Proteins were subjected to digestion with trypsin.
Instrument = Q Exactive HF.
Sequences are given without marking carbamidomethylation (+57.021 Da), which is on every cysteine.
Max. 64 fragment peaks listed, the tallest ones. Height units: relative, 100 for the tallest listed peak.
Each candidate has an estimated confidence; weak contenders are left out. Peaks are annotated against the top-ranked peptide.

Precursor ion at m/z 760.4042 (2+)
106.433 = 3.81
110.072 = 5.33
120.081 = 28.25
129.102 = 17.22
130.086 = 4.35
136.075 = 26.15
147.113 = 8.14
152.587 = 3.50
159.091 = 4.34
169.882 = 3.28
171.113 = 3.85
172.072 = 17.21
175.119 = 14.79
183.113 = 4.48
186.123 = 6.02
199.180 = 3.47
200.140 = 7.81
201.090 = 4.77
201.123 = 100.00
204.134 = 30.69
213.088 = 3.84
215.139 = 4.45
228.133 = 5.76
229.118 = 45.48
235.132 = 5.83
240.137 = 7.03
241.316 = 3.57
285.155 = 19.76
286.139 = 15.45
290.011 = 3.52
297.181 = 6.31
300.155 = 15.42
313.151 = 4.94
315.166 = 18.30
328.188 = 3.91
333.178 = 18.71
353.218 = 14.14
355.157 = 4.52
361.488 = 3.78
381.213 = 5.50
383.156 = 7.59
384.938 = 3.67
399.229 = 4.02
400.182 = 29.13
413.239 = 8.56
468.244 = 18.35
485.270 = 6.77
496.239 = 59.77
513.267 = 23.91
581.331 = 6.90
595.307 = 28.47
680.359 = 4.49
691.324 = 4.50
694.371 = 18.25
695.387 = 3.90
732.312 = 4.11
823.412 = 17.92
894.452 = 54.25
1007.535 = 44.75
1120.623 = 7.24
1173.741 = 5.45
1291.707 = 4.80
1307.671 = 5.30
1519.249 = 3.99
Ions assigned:
* 147.113 = y1 +K
* 204.134 = y2 +G
* 333.178 = y3 +E
* 496.239 = y4 +Y
* 595.307 = y5 +V
* 694.371 = y6 +V
* 823.412 = y7 +E
* 894.452 = y8 +A
* 1007.535 = y9 +L
* 1120.623 = y10 +L
* 1291.707 = y12 +GN
* 229.118 = b2 +DL
* 286.139 = b3 +G
* 400.182 = b4 +N
* 513.267 = b5 +L
* 129.102 = y1-H2O
* 130.086 = y1-NH3
* 186.123 = y2-H2O
* 315.166 = y3-H2O
* 383.156 = b4-NH3
* 680.359 = b7-NH3
* 201.123 = a2
* 485.270 = a5
* 171.113 = internal LG
* 172.072 = internal GN
* 200.140 = internal NL-CO
* 228.133 = internal NL
* 285.155 = internal LGN
* 300.155 = internal AEV
* 328.188 = internal EVV
* 413.239 = internal LAEV
* 136.075 = Y immonium
Plausible peptides:
* DLGNLLAEVVYEGK, 99%
Modifications: none | Formula: C68H110N16O23 | Mass error: +0.6 ppm | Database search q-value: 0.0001 | Order taken from the database: D1-L2